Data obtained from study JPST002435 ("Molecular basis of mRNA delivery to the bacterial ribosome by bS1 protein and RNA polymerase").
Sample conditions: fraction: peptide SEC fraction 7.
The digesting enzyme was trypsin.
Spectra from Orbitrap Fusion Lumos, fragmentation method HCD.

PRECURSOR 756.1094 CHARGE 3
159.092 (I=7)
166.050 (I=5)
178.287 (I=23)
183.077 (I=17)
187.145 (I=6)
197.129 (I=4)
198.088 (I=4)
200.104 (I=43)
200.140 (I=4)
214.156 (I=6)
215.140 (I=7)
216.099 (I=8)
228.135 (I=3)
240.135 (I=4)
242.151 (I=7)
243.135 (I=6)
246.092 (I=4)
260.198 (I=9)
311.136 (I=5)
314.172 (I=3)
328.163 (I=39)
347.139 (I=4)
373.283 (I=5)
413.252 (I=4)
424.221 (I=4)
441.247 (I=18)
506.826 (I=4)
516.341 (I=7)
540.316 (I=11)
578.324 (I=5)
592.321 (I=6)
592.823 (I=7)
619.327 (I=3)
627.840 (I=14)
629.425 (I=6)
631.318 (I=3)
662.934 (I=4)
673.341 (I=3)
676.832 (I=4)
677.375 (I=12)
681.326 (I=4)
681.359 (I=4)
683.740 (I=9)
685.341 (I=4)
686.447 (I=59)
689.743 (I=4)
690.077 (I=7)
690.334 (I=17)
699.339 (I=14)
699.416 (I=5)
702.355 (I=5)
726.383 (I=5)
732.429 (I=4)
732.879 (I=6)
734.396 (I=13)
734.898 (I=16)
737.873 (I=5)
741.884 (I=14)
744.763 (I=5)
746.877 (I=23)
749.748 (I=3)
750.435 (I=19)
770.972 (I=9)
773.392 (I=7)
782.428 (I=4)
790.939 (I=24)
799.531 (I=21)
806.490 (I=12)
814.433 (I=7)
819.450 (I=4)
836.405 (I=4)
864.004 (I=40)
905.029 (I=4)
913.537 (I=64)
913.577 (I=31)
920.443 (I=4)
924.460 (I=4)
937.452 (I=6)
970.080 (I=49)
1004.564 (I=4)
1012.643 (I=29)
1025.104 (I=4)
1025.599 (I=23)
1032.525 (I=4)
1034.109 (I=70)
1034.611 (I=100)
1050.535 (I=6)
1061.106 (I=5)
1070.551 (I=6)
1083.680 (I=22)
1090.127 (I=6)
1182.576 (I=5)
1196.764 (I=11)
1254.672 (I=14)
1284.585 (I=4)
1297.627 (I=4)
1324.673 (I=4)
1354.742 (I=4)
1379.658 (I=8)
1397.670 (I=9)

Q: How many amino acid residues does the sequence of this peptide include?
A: Its length is 21 residues.

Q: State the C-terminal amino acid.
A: Lysine, symbol K.

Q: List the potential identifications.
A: AQQIVDATDKLAVNIGLE[+14.0157]ILK
Reliability: probable, 90%

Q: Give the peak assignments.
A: 1034.611: y19 2+ isotope | 1034.109: y19 2+ | 913.537: y17 2+ | 686.447: y6 | 970.080: y18 2+ | 200.104: b2 | 864.004: y16 2+ | 328.163: b3 | 913.577: y8 | 1012.643: y9 | 790.939: b15 2+ | 1025.599: y19-NH3 2+ | 1083.680: y10 | 799.531: y7 | 750.435: precursor-NH3 3+ | 441.247: b4 | 183.077: b2-NH3 | 734.898: b14 2+ isotope | 627.840: b12 2+ | 1254.672: b12 | 734.396: b14 2+ | 806.490: y15 2+ | 677.375: b13 2+ | 1196.764: y11 | 540.316: b5 | 260.198: y2 | 770.972: y14 2+ | 690.077: y19 3+ isotope | 242.151: internal-QI | 516.341: y4 | 592.823: b11 2+ isotope | 592.321: b11 2+ | 214.156: internal-QI-CO | 187.145: y3 2+ | 629.425: y5 | 1070.551: b10 | 311.136: b3-NH3 | 726.383: b7 | 373.283: y3 | 819.450: b16 2+ | 662.934: y12 2+ | 200.140: internal-NI-CO | 424.221: b4-NH3 | 413.252: a4 | 1025.104: y19-H2O 2+ | 689.743: y19 3+ | 506.826: y9 2+ | 782.428: b15-NH3 2+ | 905.029: y17-NH3 2+ | 732.429: y20 3+ | 228.135: internal-NI | 619.327: b12-NH3 2+ | 314.172: internal-GLE[+14.0157]